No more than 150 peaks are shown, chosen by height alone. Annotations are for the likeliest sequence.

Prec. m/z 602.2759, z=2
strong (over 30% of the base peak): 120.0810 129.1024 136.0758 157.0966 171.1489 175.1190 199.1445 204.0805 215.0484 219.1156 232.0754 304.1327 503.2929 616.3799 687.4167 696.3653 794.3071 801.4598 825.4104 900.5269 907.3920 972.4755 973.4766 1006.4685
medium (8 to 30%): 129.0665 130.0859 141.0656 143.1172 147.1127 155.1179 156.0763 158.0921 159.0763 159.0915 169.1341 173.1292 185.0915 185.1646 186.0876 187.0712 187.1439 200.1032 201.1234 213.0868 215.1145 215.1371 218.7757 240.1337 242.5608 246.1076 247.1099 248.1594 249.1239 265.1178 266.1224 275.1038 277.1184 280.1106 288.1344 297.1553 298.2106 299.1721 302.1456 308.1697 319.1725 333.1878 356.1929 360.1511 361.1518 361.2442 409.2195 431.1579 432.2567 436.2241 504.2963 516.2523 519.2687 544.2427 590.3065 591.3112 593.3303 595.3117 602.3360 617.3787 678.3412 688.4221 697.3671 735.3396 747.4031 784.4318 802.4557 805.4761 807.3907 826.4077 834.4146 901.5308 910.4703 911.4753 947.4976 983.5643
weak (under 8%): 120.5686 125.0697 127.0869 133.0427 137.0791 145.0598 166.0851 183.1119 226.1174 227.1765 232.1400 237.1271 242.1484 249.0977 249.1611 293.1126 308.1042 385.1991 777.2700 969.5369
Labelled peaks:
| m/z | ion |
|---|---|
| 120.0810 | imm. F |
| 133.0427 | imm. C(cam) |
| 136.0758 | imm. Y |
| 137.0791 | imm. Y M+1 |
| 158.0921 | y1-NH3 |
| 175.1190 | y1 |
| 204.0805 | a2 |
| 215.1145 | y2-NH3 |
| 232.0754 | b2 |
| 232.1400 | y2 |
| 302.1456 | y3-NH3 |
| 319.1725 | y3 |
| 432.2567 | y4 |
| 696.3653 | y6 |
| 697.3671 | y6 M+1 |
| 825.4104 | y7 |
| 826.4077 | y7 M+1 |
| 972.4755 | y8 |
| 973.4766 | y8 M+1 |
Best hit: AC[Carbamidomethyl]FETYLSGR (prob. 99%)
Formula: C52H78N14O17S; Monoisotopic mass: 1202.5390 Da; Matched intensity: 27%; Source protein: N-acetyl-D-glucosamine kinase (PMI3095, B4F0Q9); Organism: Proteus mirabilis
Further peaks fit a co-eluting peptide: GVM[Oxidation]VNALGLASR/2 at m/z 602.33, with b2 157.0966, b3 304.1327, y3 333.1878, y5 503.2929, y6 616.3799, y7 687.4167, y8 801.4598, y9 900.5269

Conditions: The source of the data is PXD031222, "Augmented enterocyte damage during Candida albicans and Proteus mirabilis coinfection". Species listed for the study: Candida albicans and Proteus mirabilis HI4320. The sample: strain: HI4320; medium: KBM cell culture medium; treatment: none (unconditioned medium); time: 5 h. Cleavage enzyme: trypsin. Spectra from Q Exactive HF.